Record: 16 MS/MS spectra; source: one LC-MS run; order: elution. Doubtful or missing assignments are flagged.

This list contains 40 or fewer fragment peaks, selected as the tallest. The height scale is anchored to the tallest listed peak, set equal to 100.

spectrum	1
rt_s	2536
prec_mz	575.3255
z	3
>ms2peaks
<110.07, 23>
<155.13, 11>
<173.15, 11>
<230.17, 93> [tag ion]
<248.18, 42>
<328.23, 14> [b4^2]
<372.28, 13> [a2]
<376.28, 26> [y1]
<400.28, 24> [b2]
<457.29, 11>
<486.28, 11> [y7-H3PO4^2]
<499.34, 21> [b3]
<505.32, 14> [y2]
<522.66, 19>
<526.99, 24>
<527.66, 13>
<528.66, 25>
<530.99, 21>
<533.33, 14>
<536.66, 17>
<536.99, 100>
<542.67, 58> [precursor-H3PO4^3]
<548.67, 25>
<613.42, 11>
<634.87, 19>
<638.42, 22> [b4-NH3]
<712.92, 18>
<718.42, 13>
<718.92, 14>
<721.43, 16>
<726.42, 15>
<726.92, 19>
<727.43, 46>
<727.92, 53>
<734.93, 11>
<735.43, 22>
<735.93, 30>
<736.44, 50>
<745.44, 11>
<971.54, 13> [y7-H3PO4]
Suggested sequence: [+229.1629]-GLVRPGSS[+79.9663]REK[+229.1629]
How sure: 60%
Runners-up: [+229.1629]-GLVRPGS[+79.9663]SREK[+229.1629] (confidence 35%)
Same sequence; the site is what is uncertain.

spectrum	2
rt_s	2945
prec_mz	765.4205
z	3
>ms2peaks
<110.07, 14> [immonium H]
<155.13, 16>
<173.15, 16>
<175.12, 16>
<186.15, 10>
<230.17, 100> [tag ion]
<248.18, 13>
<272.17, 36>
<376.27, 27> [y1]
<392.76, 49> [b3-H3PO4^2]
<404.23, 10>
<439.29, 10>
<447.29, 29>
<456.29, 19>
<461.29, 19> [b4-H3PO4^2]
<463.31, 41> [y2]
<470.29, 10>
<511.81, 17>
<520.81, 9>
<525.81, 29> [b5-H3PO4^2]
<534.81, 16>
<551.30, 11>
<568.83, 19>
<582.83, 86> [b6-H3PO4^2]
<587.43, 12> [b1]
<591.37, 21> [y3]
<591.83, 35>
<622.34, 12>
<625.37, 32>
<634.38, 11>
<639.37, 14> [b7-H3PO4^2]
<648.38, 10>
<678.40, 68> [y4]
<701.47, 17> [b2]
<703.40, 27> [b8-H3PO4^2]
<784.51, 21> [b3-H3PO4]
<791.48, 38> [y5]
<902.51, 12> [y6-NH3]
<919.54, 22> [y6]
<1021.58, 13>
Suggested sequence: [+229.1629]-K[+229.1629]NT[+79.9663]HENIQLSQSK[+229.1629]
How sure: 99%

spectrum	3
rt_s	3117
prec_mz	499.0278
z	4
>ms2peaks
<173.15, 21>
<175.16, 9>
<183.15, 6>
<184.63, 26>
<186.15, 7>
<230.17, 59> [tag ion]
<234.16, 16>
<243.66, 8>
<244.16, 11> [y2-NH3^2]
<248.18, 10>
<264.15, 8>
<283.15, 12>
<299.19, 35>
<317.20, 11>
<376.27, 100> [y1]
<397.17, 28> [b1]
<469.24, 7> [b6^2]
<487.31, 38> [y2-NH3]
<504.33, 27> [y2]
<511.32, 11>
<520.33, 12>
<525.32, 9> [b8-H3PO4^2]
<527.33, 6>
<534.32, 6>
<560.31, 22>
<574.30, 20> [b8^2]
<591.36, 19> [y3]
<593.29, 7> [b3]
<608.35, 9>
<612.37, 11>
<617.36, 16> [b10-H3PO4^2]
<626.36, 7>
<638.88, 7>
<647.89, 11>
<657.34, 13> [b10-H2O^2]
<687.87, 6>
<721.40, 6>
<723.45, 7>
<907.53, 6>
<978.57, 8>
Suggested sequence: [+229.1629]-S[+79.9663]PVSTRPLPSASQK[+229.1629]
How sure: 95%

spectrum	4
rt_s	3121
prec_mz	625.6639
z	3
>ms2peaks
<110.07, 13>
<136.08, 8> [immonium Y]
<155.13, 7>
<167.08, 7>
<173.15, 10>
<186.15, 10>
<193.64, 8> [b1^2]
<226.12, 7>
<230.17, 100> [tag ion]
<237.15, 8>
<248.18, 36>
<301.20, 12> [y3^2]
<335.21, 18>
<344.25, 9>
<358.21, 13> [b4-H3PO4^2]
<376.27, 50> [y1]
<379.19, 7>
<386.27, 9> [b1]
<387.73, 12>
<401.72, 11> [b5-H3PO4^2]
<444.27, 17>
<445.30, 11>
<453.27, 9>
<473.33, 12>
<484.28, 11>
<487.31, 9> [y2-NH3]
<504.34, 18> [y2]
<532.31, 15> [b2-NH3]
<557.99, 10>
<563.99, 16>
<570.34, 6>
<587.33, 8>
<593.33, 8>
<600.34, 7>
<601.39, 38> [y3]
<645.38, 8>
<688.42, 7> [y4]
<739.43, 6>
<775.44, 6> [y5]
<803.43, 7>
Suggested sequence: [+229.1629]-RYPS[+79.9663]SISSSPQK[+229.1629]
How sure: 95%

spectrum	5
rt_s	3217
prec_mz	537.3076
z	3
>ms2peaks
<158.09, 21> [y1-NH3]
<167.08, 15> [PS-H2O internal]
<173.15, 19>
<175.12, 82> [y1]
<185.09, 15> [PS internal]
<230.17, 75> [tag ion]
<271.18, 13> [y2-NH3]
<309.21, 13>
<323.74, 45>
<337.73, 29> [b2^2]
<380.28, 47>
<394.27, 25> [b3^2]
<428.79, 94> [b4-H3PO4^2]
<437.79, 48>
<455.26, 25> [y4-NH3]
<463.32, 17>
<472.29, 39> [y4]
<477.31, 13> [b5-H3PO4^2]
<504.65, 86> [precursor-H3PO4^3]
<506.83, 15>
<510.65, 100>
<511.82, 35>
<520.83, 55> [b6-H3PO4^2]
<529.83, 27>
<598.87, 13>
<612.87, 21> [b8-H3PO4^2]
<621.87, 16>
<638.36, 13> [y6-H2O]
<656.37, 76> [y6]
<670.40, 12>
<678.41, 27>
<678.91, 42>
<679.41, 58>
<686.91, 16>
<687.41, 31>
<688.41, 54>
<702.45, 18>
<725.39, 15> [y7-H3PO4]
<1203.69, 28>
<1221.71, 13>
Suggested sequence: [+229.1629]-SK[+229.1629]LS[+79.9663]PSPSLR
How sure: 99%

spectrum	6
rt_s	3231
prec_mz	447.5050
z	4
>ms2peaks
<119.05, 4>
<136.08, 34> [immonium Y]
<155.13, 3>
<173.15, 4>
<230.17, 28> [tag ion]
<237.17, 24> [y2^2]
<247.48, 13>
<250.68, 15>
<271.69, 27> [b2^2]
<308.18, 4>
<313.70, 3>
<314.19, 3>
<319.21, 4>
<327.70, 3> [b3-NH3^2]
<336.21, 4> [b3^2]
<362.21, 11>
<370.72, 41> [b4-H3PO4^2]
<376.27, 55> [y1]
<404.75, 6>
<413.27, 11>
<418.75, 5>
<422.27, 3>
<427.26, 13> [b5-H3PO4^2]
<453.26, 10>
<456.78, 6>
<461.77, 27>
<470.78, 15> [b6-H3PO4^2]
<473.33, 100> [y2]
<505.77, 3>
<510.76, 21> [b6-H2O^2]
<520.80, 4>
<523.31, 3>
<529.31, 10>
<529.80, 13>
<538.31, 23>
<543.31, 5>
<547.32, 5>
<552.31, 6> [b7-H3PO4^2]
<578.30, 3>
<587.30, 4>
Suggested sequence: [+229.1629]-RRES[+79.9663]LSYIPK[+229.1629]
How sure: 98%

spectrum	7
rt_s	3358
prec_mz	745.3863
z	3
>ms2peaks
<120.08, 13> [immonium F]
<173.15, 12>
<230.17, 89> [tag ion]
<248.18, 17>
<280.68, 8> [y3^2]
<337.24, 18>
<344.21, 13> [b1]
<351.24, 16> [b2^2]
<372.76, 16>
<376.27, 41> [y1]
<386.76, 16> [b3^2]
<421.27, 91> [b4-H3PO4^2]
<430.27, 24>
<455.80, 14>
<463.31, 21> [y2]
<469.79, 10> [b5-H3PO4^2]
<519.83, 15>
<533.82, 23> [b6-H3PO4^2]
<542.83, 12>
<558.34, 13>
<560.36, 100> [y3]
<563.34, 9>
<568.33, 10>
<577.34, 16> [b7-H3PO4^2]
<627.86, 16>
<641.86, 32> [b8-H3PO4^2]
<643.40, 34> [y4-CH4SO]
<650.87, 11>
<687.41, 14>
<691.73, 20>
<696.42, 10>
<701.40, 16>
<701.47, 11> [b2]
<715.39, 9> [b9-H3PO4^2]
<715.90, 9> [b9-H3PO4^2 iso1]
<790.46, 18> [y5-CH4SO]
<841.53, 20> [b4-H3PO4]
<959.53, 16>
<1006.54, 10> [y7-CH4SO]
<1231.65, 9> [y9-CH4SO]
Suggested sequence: [+229.1629]-NK[+229.1629]AS[+79.9663]PQSEFM[+15.9949]PSK[+229.1629]
How sure: 99%

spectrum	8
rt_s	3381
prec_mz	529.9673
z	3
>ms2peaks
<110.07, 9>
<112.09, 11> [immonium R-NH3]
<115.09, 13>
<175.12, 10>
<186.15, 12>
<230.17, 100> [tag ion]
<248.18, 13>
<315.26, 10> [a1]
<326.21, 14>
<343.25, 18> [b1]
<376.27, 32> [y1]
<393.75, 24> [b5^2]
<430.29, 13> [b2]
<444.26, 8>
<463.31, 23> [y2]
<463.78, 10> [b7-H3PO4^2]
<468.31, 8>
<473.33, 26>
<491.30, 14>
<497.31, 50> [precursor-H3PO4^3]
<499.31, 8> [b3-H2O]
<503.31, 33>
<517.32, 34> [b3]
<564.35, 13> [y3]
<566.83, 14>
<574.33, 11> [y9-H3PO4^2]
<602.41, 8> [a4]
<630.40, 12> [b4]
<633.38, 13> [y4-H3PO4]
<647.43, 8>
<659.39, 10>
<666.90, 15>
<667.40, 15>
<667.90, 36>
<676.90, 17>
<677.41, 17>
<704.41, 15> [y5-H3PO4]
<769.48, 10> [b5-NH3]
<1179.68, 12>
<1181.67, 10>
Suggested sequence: [+229.1629]-LSSLRAS[+79.9663]TSK[+229.1629]
How sure: 99%

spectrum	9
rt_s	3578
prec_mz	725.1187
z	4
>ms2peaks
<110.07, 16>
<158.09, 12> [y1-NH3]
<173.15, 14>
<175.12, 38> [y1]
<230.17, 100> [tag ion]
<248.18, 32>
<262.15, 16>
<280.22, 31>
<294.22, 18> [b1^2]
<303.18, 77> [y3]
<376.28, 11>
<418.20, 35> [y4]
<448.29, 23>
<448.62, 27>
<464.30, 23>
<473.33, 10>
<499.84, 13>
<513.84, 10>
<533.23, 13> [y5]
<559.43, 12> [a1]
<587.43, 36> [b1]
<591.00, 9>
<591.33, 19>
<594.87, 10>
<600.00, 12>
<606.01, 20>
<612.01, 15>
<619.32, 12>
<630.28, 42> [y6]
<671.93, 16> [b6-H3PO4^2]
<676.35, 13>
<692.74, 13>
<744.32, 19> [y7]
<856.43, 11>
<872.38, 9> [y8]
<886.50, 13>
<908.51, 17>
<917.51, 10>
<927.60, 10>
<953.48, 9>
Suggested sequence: [+229.1629]-K[+229.1629]PMK[+229.1629]TS[+79.9663]PEMDIQNPDDGAR
How sure: 80%
Runners-up: [+229.1629]-K[+229.1629]PMK[+229.1629]T[+79.9663]SPEMDIQNPDDGAR (confidence 15%)
Same sequence; the site is what is uncertain.

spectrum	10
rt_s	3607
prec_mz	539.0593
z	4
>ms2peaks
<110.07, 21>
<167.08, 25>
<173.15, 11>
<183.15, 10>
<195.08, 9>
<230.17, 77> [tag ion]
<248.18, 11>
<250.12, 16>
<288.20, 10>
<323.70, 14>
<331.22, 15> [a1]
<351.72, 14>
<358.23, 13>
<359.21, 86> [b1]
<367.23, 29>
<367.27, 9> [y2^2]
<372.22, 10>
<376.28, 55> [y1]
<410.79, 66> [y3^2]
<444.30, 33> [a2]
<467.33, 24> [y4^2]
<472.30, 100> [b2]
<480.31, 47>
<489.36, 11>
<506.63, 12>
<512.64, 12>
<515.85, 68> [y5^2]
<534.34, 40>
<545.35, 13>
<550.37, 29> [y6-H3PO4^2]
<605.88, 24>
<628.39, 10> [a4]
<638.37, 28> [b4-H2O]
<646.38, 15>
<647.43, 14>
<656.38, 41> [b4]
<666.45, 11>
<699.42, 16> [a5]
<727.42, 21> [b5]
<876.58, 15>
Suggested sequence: [+229.1629]-EIPSATQS[+79.9663]PISK[+229.1629]K[+229.1629]
How sure: 98%

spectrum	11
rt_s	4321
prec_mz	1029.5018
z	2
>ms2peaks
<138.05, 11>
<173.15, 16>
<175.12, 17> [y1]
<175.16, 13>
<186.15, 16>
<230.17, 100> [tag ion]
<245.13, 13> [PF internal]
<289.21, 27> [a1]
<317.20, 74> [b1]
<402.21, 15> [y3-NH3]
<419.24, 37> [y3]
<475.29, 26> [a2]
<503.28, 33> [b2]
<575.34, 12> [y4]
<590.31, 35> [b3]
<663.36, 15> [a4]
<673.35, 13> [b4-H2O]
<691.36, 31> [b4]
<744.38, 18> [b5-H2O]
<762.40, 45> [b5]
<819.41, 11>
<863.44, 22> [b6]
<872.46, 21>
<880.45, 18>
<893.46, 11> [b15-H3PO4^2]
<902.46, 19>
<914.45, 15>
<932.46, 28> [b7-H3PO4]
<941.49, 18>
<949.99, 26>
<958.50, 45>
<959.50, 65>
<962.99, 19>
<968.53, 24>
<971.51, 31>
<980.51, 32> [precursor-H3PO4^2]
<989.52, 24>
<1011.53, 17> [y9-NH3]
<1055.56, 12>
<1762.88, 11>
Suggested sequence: [+229.1629]-SWSTATS[+79.9663]PLGGERPFR
How sure: 99%

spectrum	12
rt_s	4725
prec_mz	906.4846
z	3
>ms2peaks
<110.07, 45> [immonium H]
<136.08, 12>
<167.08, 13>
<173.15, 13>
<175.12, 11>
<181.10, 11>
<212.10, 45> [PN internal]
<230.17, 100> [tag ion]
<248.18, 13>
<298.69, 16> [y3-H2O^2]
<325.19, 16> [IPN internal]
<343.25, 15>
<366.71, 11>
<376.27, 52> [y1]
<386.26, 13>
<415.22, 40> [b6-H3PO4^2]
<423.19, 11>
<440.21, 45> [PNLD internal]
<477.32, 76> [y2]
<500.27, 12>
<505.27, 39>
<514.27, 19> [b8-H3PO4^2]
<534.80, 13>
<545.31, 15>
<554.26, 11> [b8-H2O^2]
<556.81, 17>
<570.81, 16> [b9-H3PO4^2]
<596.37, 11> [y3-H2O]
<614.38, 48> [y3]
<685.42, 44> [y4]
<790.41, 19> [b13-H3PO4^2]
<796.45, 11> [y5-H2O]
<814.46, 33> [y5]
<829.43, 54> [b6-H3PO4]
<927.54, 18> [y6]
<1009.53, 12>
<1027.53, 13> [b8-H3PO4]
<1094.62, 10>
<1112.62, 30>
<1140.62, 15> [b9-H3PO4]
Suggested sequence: [+229.1629]-SRESAS[+79.9663]PTIPNLDLLEAHTK[+229.1629]
How sure: 90%

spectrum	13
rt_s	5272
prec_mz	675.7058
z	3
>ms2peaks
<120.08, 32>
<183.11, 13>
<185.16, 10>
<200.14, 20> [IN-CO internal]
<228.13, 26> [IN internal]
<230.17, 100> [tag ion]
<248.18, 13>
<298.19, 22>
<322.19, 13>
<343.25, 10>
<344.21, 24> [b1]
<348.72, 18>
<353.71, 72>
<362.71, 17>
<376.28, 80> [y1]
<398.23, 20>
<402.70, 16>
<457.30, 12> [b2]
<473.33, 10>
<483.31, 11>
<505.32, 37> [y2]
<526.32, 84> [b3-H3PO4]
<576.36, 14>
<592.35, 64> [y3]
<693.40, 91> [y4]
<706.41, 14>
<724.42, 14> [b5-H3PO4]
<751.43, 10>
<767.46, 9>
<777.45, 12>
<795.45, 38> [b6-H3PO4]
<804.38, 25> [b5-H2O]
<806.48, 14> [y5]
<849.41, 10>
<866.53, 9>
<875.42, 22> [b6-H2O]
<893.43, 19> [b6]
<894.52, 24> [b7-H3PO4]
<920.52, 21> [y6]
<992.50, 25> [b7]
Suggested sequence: [+229.1629]-NLS[+79.9663]PTAVINITSEK[+229.1629]
How sure: 99%

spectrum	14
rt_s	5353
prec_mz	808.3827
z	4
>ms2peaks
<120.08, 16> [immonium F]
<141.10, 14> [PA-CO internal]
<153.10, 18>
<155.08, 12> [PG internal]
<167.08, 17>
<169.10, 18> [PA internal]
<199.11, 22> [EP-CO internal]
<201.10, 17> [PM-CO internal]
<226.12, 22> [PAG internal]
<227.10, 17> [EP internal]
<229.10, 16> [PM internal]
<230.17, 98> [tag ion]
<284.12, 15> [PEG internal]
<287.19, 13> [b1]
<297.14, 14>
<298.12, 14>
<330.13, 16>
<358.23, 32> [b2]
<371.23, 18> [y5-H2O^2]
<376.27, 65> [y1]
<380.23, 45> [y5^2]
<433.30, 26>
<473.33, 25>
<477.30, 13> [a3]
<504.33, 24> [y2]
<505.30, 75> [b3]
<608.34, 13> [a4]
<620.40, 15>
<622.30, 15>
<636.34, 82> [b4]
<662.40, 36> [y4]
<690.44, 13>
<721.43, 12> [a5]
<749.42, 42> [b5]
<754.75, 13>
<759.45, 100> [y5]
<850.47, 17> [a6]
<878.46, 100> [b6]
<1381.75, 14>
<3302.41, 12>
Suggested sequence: [+229.1629]-GAFMLEPEGMS[+79.9663]PMEPAGVSPM[+15.9949]PGTQK[+229.1629]
How sure: 25%
Runners-up: [+229.1629]-GAFMLEPEGM[+15.9949]S[+79.9663]PMEPAGVSPMPGTQK[+229.1629] (confidence 25%); [+229.1629]-GAFMLEPEGM[+15.9949]SPMEPAGVS[+79.9663]PMPGTQK[+229.1629] (confidence 20%); [+229.1629]-GAFMLEPEGMS[+79.9663]PM[+15.9949]EPAGVSPMPGTQK[+229.1629] (confidence 15%)
Same sequence; the site is what is uncertain.

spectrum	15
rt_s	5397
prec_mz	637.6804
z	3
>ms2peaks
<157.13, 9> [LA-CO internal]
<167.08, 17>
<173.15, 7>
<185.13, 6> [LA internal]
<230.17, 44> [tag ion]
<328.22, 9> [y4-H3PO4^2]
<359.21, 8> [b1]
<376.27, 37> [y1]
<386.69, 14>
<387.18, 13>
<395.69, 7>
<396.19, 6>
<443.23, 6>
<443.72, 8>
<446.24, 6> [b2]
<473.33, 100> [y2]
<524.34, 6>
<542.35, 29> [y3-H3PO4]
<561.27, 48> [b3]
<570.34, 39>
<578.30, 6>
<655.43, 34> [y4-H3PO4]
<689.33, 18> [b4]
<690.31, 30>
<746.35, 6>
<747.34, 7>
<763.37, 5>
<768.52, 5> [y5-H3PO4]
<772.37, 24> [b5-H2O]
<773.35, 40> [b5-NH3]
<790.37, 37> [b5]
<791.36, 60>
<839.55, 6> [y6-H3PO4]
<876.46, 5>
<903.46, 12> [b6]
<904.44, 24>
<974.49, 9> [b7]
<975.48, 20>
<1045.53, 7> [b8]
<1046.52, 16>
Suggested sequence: [+229.1629]-ESDQTLAALLS[+79.9663]PK[+229.1629]
How sure: 99%

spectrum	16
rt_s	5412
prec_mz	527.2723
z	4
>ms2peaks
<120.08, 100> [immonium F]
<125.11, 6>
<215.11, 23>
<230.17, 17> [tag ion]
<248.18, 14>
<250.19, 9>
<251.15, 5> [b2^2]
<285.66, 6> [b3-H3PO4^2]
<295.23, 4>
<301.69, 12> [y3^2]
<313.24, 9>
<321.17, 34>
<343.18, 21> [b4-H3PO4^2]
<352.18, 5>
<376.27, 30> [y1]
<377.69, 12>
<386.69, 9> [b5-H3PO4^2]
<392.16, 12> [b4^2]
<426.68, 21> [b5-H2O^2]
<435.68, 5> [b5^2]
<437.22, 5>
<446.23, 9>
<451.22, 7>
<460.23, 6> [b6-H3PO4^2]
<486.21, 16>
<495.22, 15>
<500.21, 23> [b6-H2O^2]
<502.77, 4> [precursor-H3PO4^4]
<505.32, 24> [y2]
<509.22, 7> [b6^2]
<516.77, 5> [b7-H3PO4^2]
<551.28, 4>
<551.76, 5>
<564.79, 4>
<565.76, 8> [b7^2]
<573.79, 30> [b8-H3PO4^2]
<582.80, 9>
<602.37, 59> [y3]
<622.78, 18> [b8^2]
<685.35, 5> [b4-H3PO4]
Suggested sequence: [+229.1629]-RDS[+79.9663]DSFLNIFPEK[+229.1629]
How sure: 98%

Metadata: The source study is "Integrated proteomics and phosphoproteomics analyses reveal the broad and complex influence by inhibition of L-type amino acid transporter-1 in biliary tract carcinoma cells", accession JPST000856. Organism: Homo sapiens. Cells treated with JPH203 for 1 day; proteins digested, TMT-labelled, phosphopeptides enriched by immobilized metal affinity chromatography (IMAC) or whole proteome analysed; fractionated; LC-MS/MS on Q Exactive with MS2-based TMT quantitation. Digest: trypsin. Source instrument: Q Exactive.